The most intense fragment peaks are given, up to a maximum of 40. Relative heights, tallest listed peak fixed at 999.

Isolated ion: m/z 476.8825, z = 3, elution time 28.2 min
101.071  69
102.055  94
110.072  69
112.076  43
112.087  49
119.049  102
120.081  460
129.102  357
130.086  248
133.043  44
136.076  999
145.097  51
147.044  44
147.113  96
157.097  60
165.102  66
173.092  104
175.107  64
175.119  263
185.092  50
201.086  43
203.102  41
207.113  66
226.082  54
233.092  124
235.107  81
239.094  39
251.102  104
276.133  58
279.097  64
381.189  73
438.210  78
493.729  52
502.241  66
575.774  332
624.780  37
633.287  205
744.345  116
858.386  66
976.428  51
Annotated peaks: 101.071 Imm-Q; 112.087 Imm-R-NH3; 120.081 Imm-F; 136.076 Imm-Y; 157.097 int PS-CO; 175.119 y(1); 185.092 int PS; 251.102 a(2); 276.133 int FQ; 279.097 b(2); 381.189 y(6)²⁺; 438.210 y(7)²⁺; 493.729 y(8)-NH3²⁺; 502.241 y(8)²⁺; 575.774 y(9)²⁺; 624.780 y(10)-NH3²⁺; 633.287 y(10)²⁺; 744.345 y(6)-NH3; 858.386 y(7)-NH3
Best candidate: YDFQNPSRMDR
How sure: 0.99
Other possibilities: -
PTMs: none | Molecular formula: C60H89N19O20S | Matched intensity: 63% | Protein: SWI/SNF complex subunit SMARCC2 (SMARCC2, Q8TAQ2) | Species: Homo sapiens | Precursor neutral mass: 1427.626 Da | Order taken from the database: P6-D10

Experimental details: Sample origin: Homo sapiens. Experimental condition: material: peripheral blood mononuclear cells; treatment: untreated control; extract: nuclear proteins; method: Q Exactive LC-MS/MS. Digestion was done with trypsin. Fragmentation | HCD.